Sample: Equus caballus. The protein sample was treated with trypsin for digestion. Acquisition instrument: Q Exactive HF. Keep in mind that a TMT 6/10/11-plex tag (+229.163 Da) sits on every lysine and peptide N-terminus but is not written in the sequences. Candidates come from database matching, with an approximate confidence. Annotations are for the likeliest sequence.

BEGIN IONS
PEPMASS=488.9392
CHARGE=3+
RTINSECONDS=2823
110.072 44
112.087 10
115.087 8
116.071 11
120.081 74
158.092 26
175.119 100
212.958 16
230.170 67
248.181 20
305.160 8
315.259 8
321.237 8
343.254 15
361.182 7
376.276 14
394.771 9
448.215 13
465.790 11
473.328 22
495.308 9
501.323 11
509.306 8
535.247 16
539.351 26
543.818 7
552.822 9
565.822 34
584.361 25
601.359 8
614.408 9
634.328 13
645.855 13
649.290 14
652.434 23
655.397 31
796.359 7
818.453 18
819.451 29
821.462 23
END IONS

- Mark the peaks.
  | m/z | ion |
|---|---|
| 175.119 | y1 |
| 361.182 | y3 |
| 448.215 | y4 |
| 535.247 | y5 |
| 649.290 | y6 |
| 796.359 | y7 |
| 465.790 | b6^2 |
| 509.306 | b7^2 |
| 552.822 | b8^2 |
| 645.855 | b10^2 |
| 158.092 | y1-NH3 |
| 539.351 | b3-NH3 |
| 652.434 | b4-NH3 |
| 543.818 | b8-H2O^2 |
| 112.087 | imm R-NH3 |
| 120.081 | imm F |
| 230.170 | tag ion |

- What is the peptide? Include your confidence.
  RIGLFNSSADR [near certain, 99%]

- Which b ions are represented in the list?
  b6, b7, b8 and b10.

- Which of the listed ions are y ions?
  y1, y3, y4, y5, y6 and y7.

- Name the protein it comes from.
  Glycogen [starch] synthase (GYS1, A0A9L0R5Z0), residues 551 to 561.

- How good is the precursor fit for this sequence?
  The expected m/z is 488.9422, making the error -6.1 ppm.